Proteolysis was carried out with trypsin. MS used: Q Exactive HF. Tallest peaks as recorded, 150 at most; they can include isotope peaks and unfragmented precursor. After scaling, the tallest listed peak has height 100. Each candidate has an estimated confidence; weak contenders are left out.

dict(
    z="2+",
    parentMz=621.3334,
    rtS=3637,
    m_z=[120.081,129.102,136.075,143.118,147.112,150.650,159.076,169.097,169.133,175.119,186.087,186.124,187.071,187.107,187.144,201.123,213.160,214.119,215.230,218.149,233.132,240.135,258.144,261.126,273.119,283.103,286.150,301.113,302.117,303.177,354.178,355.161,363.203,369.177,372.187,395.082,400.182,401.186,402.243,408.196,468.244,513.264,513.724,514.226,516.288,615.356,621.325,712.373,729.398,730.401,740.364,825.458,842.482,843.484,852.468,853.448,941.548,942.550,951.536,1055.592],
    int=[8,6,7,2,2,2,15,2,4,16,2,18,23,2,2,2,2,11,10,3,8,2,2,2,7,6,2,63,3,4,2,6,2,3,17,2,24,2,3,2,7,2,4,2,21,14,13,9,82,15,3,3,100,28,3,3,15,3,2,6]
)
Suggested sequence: DANVINVNVQR (99%)
Modified residues: none
Theoretical neutral mass: 1240.6524 Da
Intensity explained: 81%
Bond coverage: 9 of 10
Fragment ions: a2 at 159.076, y1 at 175.119, AN internal at 186.087, NV-CO internal at 186.124, b2 at 187.071, VI internal at 213.160, NV internal at 214.119, a3 at 273.119, b3-H2O at 283.103, y2-NH3 at 286.150, b3 at 301.113, b3 iso1 at 302.117, y2 at 303.177, a4 at 372.187, b4 at 400.182, b4 iso1 at 401.186, y3 at 402.243, b5 at 513.264, y4 at 516.288, y5 at 615.356, y6-NH3 at 712.373, y6 at 729.398, y6 iso1 at 730.401, y7-NH3 at 825.458, y7 at 842.482, y7 iso1 at 843.484, y8 at 941.548, y8 iso1 at 942.550, y9 at 1055.592